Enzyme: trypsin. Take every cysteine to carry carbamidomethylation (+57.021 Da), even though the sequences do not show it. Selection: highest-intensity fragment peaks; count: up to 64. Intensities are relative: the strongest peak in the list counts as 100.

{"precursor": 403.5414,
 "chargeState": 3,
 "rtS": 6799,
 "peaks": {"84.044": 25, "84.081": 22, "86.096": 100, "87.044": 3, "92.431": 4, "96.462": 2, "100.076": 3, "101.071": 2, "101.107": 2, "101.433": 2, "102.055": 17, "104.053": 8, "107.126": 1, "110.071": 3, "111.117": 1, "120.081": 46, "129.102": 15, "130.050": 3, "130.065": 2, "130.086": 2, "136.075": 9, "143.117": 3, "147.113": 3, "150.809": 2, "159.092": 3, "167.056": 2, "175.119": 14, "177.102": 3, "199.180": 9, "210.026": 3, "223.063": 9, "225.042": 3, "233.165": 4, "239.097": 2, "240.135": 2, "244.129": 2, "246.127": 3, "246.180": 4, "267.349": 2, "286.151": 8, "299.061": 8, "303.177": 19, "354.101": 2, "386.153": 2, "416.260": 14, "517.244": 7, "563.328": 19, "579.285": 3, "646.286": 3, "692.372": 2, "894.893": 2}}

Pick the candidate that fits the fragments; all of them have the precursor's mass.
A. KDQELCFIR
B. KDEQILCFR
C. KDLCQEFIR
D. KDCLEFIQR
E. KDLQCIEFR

Answer: D
Ion matches (b and y): 2 for A, 2 for B, 4 for C, 8 for D and 2 for E.

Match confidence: 0.99
Peak labels: {"84.044": "immonium E-H2O", "84.081": "immonium K-NH3", "86.096": "immonium L/I", "101.071": "immonium Q", "101.107": "a1", "102.055": "immonium E", "120.081": "immonium F", "175.119": "y1", "244.129": "b2", "286.151": "y2-NH3", "303.177": "y2", "386.153": "b3-H2O", "416.260": "y3", "517.244": "b4", "563.328": "y4", "646.286": "b5", "692.372": "y5"}